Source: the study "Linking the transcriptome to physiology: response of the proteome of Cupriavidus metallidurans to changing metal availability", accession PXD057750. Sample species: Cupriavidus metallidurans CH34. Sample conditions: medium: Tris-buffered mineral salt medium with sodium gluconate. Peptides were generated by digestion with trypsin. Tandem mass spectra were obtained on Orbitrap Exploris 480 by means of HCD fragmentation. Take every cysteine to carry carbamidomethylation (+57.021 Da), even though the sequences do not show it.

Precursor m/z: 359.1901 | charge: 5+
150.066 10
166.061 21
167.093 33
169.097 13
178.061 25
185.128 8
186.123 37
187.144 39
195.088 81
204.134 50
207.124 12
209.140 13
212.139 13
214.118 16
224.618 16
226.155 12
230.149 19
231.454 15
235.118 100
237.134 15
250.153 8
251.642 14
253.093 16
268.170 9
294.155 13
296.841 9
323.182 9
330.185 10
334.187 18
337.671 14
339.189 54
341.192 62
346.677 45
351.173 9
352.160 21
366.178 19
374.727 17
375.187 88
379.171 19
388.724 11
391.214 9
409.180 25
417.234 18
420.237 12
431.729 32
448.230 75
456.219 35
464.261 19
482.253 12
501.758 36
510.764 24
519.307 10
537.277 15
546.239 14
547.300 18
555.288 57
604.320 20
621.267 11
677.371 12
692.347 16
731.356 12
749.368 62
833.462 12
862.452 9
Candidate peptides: none found
Precursor neutral mass: 1790.914 Da